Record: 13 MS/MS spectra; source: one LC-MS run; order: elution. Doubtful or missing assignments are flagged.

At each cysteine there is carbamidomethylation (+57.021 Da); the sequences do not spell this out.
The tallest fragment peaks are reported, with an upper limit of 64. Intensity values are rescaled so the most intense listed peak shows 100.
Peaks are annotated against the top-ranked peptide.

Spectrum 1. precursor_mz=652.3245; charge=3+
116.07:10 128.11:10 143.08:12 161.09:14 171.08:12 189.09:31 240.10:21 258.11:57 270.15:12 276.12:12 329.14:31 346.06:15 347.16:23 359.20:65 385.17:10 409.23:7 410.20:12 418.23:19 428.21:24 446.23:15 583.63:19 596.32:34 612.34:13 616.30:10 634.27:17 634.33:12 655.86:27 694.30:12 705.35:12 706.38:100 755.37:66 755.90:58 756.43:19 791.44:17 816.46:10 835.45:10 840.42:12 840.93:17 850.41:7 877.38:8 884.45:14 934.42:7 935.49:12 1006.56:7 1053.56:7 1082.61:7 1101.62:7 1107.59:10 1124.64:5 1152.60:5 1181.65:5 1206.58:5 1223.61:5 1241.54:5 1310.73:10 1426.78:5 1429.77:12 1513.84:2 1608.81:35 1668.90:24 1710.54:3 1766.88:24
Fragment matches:
  359.20 y3
  694.30 y6
  850.41 y7
  755.37 y14^2
  1608.81 y15
  840.42 y16^2
  1766.88 y17
  189.09 b2
  276.12 b3
  347.16 b4
  446.23 b5
  1429.77 b15
  596.32 y6-98
  1124.64 y11-98
  612.34 y12-98^2
  1310.73 y13-98
  655.86 y13-98^2
  791.44 y16-98^2
  1668.90 y17-98
  171.08 b2-18
  258.11 b3-18
  329.14 b4-18
  428.21 b5-18
  616.30 b7-18
  706.38 b15-18^2
  161.09 a2
  418.23 a5
Best hit: TSSAVTSVTASLRPAS[Phospho]PSR
Chance of being right: 95%
Elemental formula: C77H136N25O32P | Calculated mass: 1953.9521 Da | Measured neutral mass: 1953.952 Da

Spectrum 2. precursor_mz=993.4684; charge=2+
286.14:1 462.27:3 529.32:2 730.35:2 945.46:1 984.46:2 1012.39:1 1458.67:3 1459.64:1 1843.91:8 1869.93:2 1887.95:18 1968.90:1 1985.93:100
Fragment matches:
  529.32 y4
  1458.67 y12
  286.14 b3
  984.46 p-18^2
  1985.93 p
Best hit: GVEIEPYSSLNTS[Phospho]PTRR
Chance of being right: 40%
Competing matches: GVEIEPYSS[Phospho]LNTSPTRR (confidence 5%); GVEIEPYS[Phospho]SLNTSPTRR (confidence 5%); GVEIEPYSSLNT[Phospho]SPTRR (confidence 5%)
Localization is not certain.
Measured neutral mass: 1984.922 Da

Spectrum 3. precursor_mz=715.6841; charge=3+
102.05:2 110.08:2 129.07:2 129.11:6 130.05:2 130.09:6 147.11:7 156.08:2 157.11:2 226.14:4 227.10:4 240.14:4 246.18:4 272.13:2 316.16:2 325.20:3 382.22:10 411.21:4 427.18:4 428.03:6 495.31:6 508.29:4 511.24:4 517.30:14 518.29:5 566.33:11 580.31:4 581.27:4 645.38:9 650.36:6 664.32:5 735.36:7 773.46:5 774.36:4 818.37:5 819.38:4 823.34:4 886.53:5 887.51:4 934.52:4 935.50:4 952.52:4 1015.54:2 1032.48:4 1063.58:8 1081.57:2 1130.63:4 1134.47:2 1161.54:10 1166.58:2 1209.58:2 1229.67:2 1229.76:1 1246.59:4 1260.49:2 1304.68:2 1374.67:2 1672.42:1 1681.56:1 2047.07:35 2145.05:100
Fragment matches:
  147.11 y1
  246.18 y2
  517.30 y5
  645.38 y6
  773.46 y7
  886.53 y8
  508.29 y9^2
  1130.63 y10
  1229.67 y11
  664.32 b6
  735.36 b7
  130.09 y1-17
  382.22 b4-98
  495.31 b5-98
  566.33 b6-98
  1032.48 b10-98
  1161.54 b11-98
  581.27 b11-98^2
  2145.05 p
  102.05 imm E
Best hit: AART[Phospho]IAAT[Phospho]VDEIQKGDVVK
Chance of being right: 99%
Elemental formula: C85H151N25O35P2 | Calculated mass: 2144.0280 Da | Measured neutral mass: 2144.030 Da

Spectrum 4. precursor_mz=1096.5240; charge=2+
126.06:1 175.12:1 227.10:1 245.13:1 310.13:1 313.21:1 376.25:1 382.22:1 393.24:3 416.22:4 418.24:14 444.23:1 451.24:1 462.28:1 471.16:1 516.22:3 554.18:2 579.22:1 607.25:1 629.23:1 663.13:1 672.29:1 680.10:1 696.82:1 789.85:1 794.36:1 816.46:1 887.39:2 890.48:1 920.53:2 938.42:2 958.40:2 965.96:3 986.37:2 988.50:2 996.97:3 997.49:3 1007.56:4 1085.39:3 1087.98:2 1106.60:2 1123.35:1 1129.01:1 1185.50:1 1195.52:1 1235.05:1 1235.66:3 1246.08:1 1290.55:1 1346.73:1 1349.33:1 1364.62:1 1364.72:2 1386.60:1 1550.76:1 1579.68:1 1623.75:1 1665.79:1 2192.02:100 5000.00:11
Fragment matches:
  393.24 y3
  920.53 y8
  1007.56 y9
  1235.66 y11
  1364.72 y12
  1550.76 y14
  1665.79 y15
  996.97 y18^2
  1185.50 b12
  816.46 y7-17
  2192.02 p
Best hit: GAAPETDGEEEVSSNNIVFVK
Chance of being right: 90%
Elemental formula: C93H146N24O37 | Calculated mass: 2191.0281 Da | Measured neutral mass: 2191.033 Da

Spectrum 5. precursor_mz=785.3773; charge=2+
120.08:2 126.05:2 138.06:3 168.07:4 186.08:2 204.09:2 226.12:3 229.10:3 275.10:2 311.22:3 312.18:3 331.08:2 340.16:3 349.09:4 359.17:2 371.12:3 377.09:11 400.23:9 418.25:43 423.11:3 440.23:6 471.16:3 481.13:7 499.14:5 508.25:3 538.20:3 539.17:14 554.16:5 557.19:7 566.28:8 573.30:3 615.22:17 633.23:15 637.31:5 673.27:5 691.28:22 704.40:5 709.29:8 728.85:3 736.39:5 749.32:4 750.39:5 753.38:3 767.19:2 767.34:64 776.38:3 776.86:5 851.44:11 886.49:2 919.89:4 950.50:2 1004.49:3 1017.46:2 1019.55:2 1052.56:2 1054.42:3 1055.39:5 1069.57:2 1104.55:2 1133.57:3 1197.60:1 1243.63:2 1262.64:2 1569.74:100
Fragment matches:
  566.28 y4
  637.31 y5
  750.39 y6
  851.44 y7
  950.50 y8
  728.85 y12^2
  1004.49 b9
  1019.55 y9-98
  1133.57 y10-98
  736.39 p-98^2
  753.38 p-64^2
  776.38 p-18^2
  776.86 p-17^2
Best hit: IPQNS[Phospho]VTLAPM[Oxidation]FR
Chance of being right: 90%
Elemental formula: C66H109N18O22PS | Calculated mass: 1568.7422 Da | Measured neutral mass: 1568.740 Da

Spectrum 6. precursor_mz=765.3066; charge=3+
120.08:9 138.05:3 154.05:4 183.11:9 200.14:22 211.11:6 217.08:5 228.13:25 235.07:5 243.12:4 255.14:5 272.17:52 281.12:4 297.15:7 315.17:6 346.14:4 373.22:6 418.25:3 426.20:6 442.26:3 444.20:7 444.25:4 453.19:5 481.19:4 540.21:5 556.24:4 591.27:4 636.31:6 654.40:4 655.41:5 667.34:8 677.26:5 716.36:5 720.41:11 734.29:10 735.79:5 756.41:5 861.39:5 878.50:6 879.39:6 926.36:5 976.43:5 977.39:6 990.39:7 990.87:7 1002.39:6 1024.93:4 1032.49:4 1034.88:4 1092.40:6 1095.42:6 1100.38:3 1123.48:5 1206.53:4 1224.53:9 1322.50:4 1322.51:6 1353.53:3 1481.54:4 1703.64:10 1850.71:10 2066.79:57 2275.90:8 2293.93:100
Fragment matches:
  272.17 y2
  453.19 y3
  540.21 y4
  677.26 y5
  734.29 y6
  977.39 y9
  1092.40 y10
  1322.50 y12
  1703.64 y15
  1850.71 y16
  990.39 y17^2
  2066.79 y18
  228.13 b2
  315.17 b3
  444.20 b4
  591.27 b5
  255.14 y2-17
  636.31 y6-98
  879.39 y9-98
  1123.48 y11-98
  1224.53 y12-98
  211.11 b2-17
  297.15 b3-18
  426.20 b4-18
  200.14 a2
  217.08 int(SE)
  235.07 int(SM[Oxidation])
  120.08 imm F
Best hit: NLSEFSM[Oxidation]FTEDGGEGHST[Phospho]PR
Chance of being right: 50%
Competing matches: NLSEFSM[Oxidation]FTEDGGEGHS[Phospho]TPR (confidence 45%)
Localization is not certain.
Measured neutral mass: 2292.898 Da

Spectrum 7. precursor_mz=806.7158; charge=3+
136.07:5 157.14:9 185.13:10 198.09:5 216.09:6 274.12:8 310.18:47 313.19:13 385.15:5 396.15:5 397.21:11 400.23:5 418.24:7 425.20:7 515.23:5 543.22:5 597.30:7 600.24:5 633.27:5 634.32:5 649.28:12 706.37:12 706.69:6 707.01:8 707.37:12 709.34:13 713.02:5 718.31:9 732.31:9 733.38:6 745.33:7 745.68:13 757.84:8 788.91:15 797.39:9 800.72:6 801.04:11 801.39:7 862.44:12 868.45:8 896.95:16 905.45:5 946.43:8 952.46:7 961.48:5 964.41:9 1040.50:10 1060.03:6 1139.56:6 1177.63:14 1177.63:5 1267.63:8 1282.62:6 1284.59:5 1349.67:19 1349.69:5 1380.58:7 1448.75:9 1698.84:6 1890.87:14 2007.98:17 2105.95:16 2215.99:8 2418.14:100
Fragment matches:
  310.18 y2
  425.20 y3
  706.37 y6
  1177.63 y10
  1349.67 y12
  1448.75 y13
  788.91 y15^2
  862.44 y16^2
  1890.87 y17
  2105.95 y19
  185.13 b2
  313.19 b3
  896.95 y17-98^2
  2007.98 y19-98
  2215.99 y20-18
  597.30 b6-98
  801.39 b8-98
  157.14 a2
  800.72 p-18^3
  801.04 p-17^3
  2418.14 p
  397.21 int(PALD)
  136.07 imm Y
Best hit: ALQSQS[Phospho]FGAVGDDRVTPALDYK
Chance of being right: 98%
Elemental formula: C102H161N28O38P | Calculated mass: 2417.1264 Da | Measured neutral mass: 2417.126 Da

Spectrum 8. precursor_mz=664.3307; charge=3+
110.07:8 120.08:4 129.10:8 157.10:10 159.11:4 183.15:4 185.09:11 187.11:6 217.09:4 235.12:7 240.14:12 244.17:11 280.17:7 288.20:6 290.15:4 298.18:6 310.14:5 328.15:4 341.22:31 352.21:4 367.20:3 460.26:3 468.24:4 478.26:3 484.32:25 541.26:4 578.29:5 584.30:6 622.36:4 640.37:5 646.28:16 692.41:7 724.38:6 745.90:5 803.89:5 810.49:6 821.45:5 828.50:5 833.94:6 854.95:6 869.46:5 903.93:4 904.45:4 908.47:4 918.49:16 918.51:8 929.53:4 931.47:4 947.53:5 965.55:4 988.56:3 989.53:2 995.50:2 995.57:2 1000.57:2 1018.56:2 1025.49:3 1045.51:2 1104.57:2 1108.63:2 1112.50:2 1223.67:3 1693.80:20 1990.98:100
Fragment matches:
  288.20 y2
  484.32 y4
  908.47 y8
  1045.51 y9
  803.89 y15^2
  1693.80 y16
  903.93 y17^2
  185.09 b2
  298.18 b3
  640.37 y6-98
  810.49 y8-98
  947.53 y9-98
  1018.56 y10-98
  854.95 y17-98^2
  280.17 b3-18
  367.20 b4-18
  468.24 b5-18
  157.10 a2
  110.07 imm H
  120.08 imm F
Best hit: SPLSTGGQFAHGLSS[Phospho]PVLR
Chance of being right: 75%
Competing matches: SPLSTGGQFAHGLS[Phospho]SPVLR (confidence 20%)
Localization is not certain.
Measured neutral mass: 1989.970 Da

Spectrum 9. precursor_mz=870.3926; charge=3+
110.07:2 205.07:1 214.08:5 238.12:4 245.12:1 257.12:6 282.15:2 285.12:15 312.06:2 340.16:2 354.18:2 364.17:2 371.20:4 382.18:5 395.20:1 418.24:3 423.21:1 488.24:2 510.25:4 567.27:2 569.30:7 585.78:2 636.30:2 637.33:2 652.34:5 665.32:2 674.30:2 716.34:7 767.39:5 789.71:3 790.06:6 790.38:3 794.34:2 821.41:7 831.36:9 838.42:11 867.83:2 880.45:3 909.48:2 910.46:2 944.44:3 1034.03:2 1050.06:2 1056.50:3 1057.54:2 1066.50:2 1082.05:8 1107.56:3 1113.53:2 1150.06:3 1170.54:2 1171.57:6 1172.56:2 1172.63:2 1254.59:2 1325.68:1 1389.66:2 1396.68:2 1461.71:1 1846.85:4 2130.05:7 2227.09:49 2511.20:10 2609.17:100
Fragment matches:
  371.20 y3
  569.30 y5
  716.34 y6
  831.36 y7
  944.44 y8
  1057.54 y9
  1171.57 y11
  1389.66 y13
  1846.85 y18
  2130.05 y21
  2227.09 y22
  312.06 b3
  354.18 y3-17
  652.34 y6-64
  880.45 y8-64
  1396.68 y14-64
  1056.50 y21-18^2
  214.08 b3-98
  285.12 b4-98
  382.18 b5-98
  665.32 b8-98
  2609.17 p
  282.15 int(PPS)
  510.25 int(PPSVE)
  110.07 imm H
Best hit: S[Phospho]GSAPPSVEGSLAAM[Oxidation]GGLLDM[Oxidation]PTSHK
Chance of being right: 45%
Competing matches: SGS[Phospho]APPSVEGSLAAM[Oxidation]GGLLDM[Oxidation]PTSHK (confidence 40%)
Localization is not certain.
Measured neutral mass: 2608.156 Da

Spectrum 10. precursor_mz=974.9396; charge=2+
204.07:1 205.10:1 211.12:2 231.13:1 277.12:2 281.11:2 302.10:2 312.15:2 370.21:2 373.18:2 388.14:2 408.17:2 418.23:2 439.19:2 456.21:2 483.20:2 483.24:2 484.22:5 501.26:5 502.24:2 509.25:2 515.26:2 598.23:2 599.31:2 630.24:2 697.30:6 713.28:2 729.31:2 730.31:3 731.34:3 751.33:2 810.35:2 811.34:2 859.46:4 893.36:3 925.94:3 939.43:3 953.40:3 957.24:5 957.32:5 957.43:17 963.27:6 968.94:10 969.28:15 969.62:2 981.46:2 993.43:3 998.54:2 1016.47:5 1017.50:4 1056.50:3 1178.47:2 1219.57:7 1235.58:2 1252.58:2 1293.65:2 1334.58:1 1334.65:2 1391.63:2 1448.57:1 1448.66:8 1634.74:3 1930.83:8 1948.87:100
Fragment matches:
  697.30 y7
  957.43 y9
  1056.50 y10
  1219.57 y11
  1334.58 y12
  1391.63 y13
  1448.66 y14
  1634.74 y16
  730.31 b8
  893.36 b9
  1252.58 b12
  370.21 y4-98
  599.31 y7-98
  859.46 y9-98
  939.43 y9-18
  1293.65 y13-98
  713.28 b8-17
  1235.58 b12-17
  925.94 p-98^2
  1948.87 p
Best hit: SLNGEGGDYVFLGATGS[Phospho]PK
Chance of being right: 95%
Competing matches: SLNGEGGDYVFLGAT[Phospho]GSPK (confidence 5%)
Localization is not certain.
Elemental formula: C82H126N21O32P | Calculated mass: 1947.8615 Da | Measured neutral mass: 1947.865 Da

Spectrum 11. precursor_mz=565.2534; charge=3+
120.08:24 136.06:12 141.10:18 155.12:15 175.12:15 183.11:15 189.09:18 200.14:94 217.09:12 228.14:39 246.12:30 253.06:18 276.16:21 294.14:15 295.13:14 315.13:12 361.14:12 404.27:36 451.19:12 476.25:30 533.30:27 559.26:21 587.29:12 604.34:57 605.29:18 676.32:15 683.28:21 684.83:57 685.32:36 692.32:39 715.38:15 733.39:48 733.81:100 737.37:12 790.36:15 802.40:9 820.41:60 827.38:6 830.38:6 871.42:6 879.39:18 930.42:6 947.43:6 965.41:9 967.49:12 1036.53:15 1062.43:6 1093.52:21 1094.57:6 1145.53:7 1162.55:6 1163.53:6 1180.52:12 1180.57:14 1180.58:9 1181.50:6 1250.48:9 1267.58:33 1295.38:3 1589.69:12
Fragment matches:
  404.27 y3
  533.30 y4
  604.34 y5
  733.39 y6
  820.41 y7
  967.49 y8
  683.28 y12^2
  733.81 y13^2
  790.36 y14^2
  228.14 b2
  715.38 y6-18
  802.40 y7-18
  1093.52 y10-18
  1180.57 y11-98
  1267.58 y12-98
  684.83 y13-98^2
  200.14 a2
  559.26 p-18^3
  120.08 imm F
Best hit: NLTSS[Phospho]GSFSEAETRK
Chance of being right: 40%
Competing matches: NLTSSGS[Phospho]FSEAETRK (confidence 35%); NLTS[Phospho]SGSFSEAETRK (confidence 20%)
Localization is not certain.
Measured neutral mass: 1692.738 Da

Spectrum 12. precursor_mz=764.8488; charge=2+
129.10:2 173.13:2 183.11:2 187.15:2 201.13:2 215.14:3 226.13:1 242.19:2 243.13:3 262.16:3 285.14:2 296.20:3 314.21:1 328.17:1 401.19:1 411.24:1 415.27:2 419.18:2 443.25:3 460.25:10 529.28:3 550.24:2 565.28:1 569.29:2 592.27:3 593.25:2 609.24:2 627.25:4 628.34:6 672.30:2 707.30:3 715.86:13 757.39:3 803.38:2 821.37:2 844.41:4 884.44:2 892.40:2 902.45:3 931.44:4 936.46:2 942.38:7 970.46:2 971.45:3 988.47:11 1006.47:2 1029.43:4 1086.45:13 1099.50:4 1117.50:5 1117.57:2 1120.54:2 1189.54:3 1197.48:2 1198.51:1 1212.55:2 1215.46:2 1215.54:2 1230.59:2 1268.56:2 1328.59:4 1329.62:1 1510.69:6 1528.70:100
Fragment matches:
  460.25 y4
  627.25 y5
  942.38 y8
  1029.43 y9
  1086.45 y10
  1328.59 y12
  201.13 b2
  314.21 b3
  443.25 b4
  803.38 b8
  902.45 b9
  529.28 y5-98
  609.24 y5-18
  628.34 y6-98
  757.39 y7-98
  419.18 y7-18^2
  844.41 y8-98
  931.44 y9-98
  988.47 y10-98
  1117.50 y11-98
  1197.48 y11-18
  1230.59 y12-98
  296.20 b3-18
  569.29 b6-18
  884.44 b9-18
  173.13 a2
  715.86 p-98^2
  1528.70 p
  187.15 int(TL-28)
  215.14 int(TL)
  243.13 int(LE)
Best hit: VTLEGSSEVS[Phospho]PTSR
Chance of being right: 98%
Elemental formula: C59H102N17O28P | Calculated mass: 1527.6818 Da | Measured neutral mass: 1527.683 Da

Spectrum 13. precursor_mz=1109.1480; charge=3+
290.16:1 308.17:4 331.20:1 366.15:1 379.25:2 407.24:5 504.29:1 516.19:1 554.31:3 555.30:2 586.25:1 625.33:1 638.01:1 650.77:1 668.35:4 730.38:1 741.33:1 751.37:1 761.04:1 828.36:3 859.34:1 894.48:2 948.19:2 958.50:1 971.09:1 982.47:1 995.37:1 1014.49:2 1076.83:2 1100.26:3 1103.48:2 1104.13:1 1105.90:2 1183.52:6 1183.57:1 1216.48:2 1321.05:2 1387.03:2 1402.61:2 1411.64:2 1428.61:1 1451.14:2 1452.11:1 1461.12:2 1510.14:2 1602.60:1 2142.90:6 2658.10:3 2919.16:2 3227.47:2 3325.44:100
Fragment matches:
  331.20 y3
  741.33 y6
  828.36 y7
  586.25 y10^2
  650.77 y11^2
  2142.90 y19
  1216.48 y22^2
  2658.10 y24
  2919.16 y26
  308.17 b3
  407.24 b4
  554.31 b5
  668.35 b6
  1183.52 b11
  730.38 y7-98
  958.50 y9-98
  1321.05 y24-17^2
  290.16 b3-18
  1103.48 p-17^3
Best hit: AVHVFNPESSDPSSSNQQNEDEVSSRS[Phospho]PSK
Chance of being right: 65%
Competing matches: AVHVFNPESSDPSSSNQQNEDEVSS[Phospho]RSPSK (confidence 15%); AVHVFNPESSDPSSSNQQNEDEVSSRSPS[Phospho]K (confidence 5%)
Localization is not certain.
Measured neutral mass: 3324.422 Da

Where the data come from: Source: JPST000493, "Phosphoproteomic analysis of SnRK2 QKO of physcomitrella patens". The study looks for phosphoproteins that act downstream of SnRK2 protein kinases in abscisic acid (ABA) signalling in the moss Physcomitrella patens. Phosphoproteomes of a SnRK2 quadruple knockout mutant were measured by label-free LC-MS/MS, presumably alongside wild type. Sample details: organism: Physcomitrella patens. Protein cleavage by trypsin. Mass spectrometer used: TripleTOF 5600.